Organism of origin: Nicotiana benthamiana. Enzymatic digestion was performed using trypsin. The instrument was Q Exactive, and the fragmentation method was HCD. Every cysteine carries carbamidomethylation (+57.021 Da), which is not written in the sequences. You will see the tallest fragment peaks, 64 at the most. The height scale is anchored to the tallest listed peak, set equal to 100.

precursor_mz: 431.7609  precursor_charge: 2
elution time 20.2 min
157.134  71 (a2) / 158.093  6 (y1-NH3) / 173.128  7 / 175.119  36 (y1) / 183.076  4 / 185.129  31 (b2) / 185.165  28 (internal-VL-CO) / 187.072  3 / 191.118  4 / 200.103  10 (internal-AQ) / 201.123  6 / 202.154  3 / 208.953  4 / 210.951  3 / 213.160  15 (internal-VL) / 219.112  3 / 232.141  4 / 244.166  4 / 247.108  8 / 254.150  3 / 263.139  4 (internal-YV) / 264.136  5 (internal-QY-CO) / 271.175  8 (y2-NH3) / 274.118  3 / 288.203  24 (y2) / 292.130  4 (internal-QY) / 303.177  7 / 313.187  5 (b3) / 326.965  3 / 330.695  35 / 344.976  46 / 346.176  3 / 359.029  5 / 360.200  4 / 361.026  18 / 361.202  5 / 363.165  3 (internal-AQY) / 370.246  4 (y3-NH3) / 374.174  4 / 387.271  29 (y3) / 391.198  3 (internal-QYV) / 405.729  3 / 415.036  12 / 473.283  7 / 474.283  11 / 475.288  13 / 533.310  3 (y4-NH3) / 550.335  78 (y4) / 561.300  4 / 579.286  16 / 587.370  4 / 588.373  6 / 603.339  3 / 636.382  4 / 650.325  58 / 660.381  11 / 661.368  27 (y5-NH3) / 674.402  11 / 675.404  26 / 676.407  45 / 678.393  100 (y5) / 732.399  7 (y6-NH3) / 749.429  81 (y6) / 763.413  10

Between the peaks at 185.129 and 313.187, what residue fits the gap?
A difference of 128.058 is observed; it matches glutamine (Q), residue mass 128.059.

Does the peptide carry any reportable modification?
No, none.

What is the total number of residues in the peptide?
Its length is 7 residues.

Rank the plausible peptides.
LAQYVLR, 99%